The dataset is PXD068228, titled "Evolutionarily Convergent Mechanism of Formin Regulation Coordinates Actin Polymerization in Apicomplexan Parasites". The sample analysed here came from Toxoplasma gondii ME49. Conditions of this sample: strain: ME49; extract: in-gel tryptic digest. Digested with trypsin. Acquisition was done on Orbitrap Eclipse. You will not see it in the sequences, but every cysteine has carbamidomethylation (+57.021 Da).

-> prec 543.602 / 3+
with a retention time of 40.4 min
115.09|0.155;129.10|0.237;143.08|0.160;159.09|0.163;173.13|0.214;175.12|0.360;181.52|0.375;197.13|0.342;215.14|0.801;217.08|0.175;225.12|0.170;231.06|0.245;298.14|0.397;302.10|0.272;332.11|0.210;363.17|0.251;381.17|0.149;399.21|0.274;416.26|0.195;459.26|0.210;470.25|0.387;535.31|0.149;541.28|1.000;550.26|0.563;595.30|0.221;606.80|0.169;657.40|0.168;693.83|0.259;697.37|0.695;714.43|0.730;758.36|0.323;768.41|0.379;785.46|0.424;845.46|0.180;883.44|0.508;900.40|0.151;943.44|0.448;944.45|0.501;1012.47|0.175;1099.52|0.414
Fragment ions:
175.12 → y1 +R
399.21 → y3 +SH
470.25 → y4 +A
541.28 → y5 +A
697.37 → y7 +GV
768.41 → y8 +A
883.44 → y9 +D
1012.47 → y10 +E
1099.52 → y11 +S
550.26 → y11 2+
606.80 → y12 2+ +L
693.83 → y14 2+ +SS
225.12 → b2-H2O
215.14 → a2
115.09 → internal-AA-CO
143.08 → internal-AA
217.08 → internal-SE
332.11 → internal-SED
ID: ELSSLSEDAGVAASHR (0.99)
Mods: none
Chemical formula: C66H109N21O27
Theoretical neutral mass: 1627.7802 Da
Backbone bonds with an ion: 11 of 15
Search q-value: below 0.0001
Source protein: Peptidase family c78 protein (TGME49_216020, A0A125YI57)
Location: 145-160
Organism: Toxoplasma gondii
Neutral mass: 1627.784 Da
Stretches of unproven order: E1-L2, G10-V11, S14-H15